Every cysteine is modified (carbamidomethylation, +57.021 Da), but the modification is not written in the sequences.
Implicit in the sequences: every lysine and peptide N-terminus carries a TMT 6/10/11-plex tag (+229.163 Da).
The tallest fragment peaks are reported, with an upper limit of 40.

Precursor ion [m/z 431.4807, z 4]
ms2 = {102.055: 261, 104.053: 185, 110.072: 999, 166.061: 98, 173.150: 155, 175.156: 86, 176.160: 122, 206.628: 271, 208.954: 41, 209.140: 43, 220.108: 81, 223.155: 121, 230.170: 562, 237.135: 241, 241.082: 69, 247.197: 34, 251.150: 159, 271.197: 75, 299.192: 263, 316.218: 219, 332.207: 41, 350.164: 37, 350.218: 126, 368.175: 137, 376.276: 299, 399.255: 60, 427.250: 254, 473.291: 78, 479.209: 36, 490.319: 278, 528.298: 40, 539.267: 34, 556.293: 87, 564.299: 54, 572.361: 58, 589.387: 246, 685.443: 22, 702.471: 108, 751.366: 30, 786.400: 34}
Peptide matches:
#1 S(ph)QEMVHLVNK [99%]
Chemical formula: C66[13C]8H126N17[15N]2O23PS
Taxon: Homo sapiens
Observed mass: 1721.894 Da
Stretches of unproven order: S1-H6
Matched peaks: y(1) 376.28, y(2) 490.32, y(3) 589.39, y(4) 702.47, y(2)-NH3 473.29, y(3)-NH3 572.36, y(4)-NH3 685.44, b(2)-H3PO4 427.25, b(3)-H3PO4 556.29, b(5)-H3PO4 786.40, internal VH-CO 209.14, internal HL-CO 223.16, internal VH 237.14, internal HL 251.15, internal VHL 350.22, internal MVH 368.18, E immonium 102.06, M immonium 104.05, H immonium 110.07, intact tag 230.17

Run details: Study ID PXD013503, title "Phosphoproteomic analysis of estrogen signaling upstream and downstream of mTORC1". Taxon: Homo sapiens. Conditions of this sample: strain: MCF-7; material: cells; mixed conditions: estrogen; estrogen plus rapamycin. Acquisition instrument: Q Exactive.